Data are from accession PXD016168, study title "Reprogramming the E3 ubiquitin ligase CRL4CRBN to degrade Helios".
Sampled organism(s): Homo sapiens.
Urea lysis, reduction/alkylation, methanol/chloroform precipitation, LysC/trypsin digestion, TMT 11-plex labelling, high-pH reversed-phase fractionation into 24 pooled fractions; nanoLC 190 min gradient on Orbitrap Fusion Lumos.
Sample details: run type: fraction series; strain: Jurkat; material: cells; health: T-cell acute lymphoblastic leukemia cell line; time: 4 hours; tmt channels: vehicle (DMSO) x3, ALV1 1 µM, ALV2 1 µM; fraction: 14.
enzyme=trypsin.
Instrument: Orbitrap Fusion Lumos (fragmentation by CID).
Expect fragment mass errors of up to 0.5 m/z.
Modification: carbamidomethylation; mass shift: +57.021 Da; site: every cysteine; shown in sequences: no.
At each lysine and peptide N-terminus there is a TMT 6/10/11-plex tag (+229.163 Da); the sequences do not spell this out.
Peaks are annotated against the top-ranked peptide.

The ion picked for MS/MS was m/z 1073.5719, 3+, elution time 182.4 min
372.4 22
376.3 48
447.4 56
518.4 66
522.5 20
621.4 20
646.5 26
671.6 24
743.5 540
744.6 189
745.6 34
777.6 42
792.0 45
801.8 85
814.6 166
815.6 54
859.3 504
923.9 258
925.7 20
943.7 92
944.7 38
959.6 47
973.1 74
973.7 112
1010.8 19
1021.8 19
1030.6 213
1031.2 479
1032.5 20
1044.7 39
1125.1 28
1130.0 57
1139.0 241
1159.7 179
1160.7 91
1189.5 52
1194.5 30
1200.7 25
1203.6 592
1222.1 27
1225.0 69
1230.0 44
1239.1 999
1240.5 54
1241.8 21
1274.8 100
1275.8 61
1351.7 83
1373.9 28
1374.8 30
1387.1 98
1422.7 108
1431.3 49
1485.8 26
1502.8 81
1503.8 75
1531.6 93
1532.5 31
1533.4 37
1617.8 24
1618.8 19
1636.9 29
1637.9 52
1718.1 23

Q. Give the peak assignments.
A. {"y1 +K": 376.3, "y2 +A": 447.4, "y3 +A": 518.4, "y4 +Q": 646.5, "y5 +P": 743.5, "y5(2+)": 372.4, "y6 +A": 814.6, "y7 +E": 943.7, "y9 +SE": 1159.7, "y10 +D": 1274.8, "y11 +V": 1373.9, "y12 +E": 1502.8, "y13 +D": 1617.8, "b2 +EY": 522.5, "b3 +V": 621.4, "b4 +R": 777.6, "b7 +PGL": 1044.7, "b10(2+) +PVT": 671.6, "b12(2+) +FI": 801.8, "b13(2+) +D": 859.3, "b14(2+) +E": 923.9, "b15(2+) +V": 973.1, "b18(2+) +DSE": 1139.0, "b19(2+) +E": 1203.6, "b20(2+) +A": 1239.1, "b22(2+) +PQ": 1351.7, "b23(2+) +A": 1387.1, "b24(2+) +A": 1422.7, "y12-NH3": 1485.8, "b16(2+) or y17-H2O(2+)": 1030.6, "y5 isotope": 744.6, "y6 isotope": 815.6, "y7 isotope": 944.7, "y9 isotope": 1160.7, "y10 isotope": 1275.8, "y11 isotope": 1374.8, "y12 isotope": 1503.8, "y13 isotope": 1618.8}

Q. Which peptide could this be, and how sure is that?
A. EYVRPGLPVTFIDEVDSEEAPQAAK - almost certain

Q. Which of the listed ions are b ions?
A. b2, b3, b4, b7, b10, b12, b13, b14, b15, b18, b19, b20, b22, b23 and b24.

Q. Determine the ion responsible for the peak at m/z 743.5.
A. The m/z 743.5 peak is y5, meaning the last 5 residues (PQAAK), charge 1+.

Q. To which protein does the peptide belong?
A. Taperin (TPRN, Q4KMQ1), residues 447 to 471.